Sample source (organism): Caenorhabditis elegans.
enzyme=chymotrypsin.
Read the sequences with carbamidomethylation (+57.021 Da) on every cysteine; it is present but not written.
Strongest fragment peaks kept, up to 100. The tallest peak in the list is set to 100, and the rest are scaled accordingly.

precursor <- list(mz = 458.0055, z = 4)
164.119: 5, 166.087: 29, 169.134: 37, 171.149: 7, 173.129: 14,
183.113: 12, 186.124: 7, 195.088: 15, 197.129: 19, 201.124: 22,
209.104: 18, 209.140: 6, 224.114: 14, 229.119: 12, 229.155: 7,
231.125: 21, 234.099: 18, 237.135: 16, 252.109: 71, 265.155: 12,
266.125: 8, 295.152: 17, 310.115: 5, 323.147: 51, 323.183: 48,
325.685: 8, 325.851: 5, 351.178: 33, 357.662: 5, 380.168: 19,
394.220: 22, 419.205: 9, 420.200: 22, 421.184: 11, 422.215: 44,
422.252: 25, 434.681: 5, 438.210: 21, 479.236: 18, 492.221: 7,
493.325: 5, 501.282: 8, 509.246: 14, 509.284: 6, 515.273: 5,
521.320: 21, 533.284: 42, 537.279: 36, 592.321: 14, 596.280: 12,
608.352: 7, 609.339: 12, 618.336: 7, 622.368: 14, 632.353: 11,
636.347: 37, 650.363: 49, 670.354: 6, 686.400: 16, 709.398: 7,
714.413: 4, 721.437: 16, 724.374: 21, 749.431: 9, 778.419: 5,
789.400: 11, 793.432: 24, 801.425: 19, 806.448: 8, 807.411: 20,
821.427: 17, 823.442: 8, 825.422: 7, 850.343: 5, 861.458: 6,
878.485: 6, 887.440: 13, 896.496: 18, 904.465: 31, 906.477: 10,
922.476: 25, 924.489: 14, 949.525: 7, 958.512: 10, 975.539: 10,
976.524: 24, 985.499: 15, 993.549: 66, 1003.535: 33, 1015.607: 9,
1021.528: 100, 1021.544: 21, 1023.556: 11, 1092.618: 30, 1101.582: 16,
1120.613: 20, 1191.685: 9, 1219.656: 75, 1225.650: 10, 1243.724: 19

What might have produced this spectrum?
KGHDASKTVVPVVGGHAGI (very strong)

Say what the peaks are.
186.124  b2
323.183  b3
420.200  b4-18
421.184  b4-17
438.210  b4
492.221  b5-17
509.246  b5
596.280  b6
709.398  y8
724.374  b7
806.448  y9
807.411  b8-18
825.422  b8
896.496  a9
906.477  b9-18
924.489  b9
1023.556  b10
1092.618  a11
1120.613  b11

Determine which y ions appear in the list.
y8 and y9.

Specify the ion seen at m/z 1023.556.
Assignment for m/z 1023.556: b10, i.e. the first 10 residues (KGHDASKTVV), charge 1+.